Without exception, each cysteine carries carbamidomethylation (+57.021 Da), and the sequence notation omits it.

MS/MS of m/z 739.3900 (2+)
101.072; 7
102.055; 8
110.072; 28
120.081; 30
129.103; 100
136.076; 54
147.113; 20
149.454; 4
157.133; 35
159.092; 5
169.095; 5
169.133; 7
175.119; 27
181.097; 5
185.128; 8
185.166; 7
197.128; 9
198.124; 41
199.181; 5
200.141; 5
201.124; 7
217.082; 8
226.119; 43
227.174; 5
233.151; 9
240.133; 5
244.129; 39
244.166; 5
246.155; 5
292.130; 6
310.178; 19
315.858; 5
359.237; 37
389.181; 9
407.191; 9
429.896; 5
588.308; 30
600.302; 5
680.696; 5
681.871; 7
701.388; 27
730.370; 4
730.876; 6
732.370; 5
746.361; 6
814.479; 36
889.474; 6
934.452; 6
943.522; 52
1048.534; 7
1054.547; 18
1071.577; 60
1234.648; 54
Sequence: N[+0.9840]KYQELINDIAR
Probability correct: 98%
PTMs: deamidation on N1; Mass error: +5.5 ppm; Intensity explained: 62%; Bond coverage: 10 of 11; Taxon: Homo sapiens; Residues whose order the peaks leave open: N8-D9
Explained peaks:
101.072; 7 "imm Q"
102.055; 8 "imm E"
110.072; 28 "none"
120.081; 30 "none"
129.103; 100 "none"
136.076; 54 "imm Y"
147.113; 20 "none"
149.454; 4 "none"
157.133; 35 "IA-CO internal"
159.092; 5 "none"
169.095; 5 "none"
169.133; 7 "none"
175.119; 27 "y1"
181.097; 5 "none"
185.128; 8 "IA internal"
185.166; 7 "none"
197.128; 9 "none"
198.124; 41 "none"
199.181; 5 "LI-CO internal"
200.141; 5 "none"
201.124; 7 "none"
217.082; 8 "none"
226.119; 43 "b2-H2O"
227.174; 5 "LI internal"
233.151; 9 "none"
240.133; 5 "none"
244.129; 39 "b2"
244.166; 5 "none"
246.155; 5 "y2"
292.130; 6 "YQ internal"
310.178; 19 "none"
315.858; 5 "none"
359.237; 37 "y3"
389.181; 9 "b3-H2O"
407.191; 9 "b3"
429.896; 5 "none"
588.308; 30 "y5"
600.302; 5 "none"
680.696; 5 "none"
681.871; 7 "y11 2+"
701.388; 27 "y6"
730.370; 4 "precursor-H2O 2+"
730.876; 6 "precursor-NH3 2+"
732.370; 5 "none"
746.361; 6 "none"
814.479; 36 "y7"
889.474; 6 "none"
934.452; 6 "none"
943.522; 52 "y8"
1048.534; 7 "none"
1054.547; 18 "y9-NH3"
1071.577; 60 "y9"
1234.648; 54 "y10"

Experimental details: Biological source: Homo sapiens. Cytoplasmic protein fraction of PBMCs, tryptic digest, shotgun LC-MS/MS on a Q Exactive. Conditions of this sample: material: peripheral blood mononuclear cells; treatment: inflammatory stimulation plus dexamethasone; extract: cytoplasmic proteins. Cleaved with trypsin. Peptide fragmentation: HCD.